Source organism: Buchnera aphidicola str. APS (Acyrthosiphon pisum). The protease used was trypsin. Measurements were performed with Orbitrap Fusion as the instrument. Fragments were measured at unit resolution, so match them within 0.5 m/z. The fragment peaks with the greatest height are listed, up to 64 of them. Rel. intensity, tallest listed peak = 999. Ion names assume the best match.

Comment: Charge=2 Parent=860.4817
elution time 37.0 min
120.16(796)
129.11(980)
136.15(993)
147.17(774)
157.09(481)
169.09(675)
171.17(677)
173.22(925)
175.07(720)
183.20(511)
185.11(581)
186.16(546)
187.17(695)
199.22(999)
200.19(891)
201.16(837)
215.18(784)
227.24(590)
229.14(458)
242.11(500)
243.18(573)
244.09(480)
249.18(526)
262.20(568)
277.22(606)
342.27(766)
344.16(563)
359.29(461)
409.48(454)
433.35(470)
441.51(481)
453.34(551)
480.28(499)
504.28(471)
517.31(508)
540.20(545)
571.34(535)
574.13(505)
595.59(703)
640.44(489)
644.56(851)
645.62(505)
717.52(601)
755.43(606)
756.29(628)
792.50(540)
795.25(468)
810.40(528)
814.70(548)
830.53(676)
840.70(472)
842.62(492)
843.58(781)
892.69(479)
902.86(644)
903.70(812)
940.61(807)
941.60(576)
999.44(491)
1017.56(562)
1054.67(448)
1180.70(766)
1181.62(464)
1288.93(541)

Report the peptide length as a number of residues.
Peptide length = 15 residues.

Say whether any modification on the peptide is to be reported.
No, nothing to report.

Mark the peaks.
175.07: y1 +R
571.34: y5
940.61: y8 +QQI
644.56: y11²⁺ +PHL
199.22: b2 +TP
433.35: b4 +SF
171.17: a2
120.16: Imm-F
941.60: y8 13C

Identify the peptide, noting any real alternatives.
TPSFPHLQQIPSVIR
Match probability: 98%

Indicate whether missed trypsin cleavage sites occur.
None were missed.

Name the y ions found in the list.
y1, y5, y8 and y11.

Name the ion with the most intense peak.
m/z 199.22: b2, the first 2 residues (TP), charge 1+.

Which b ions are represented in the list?
b2 and b4.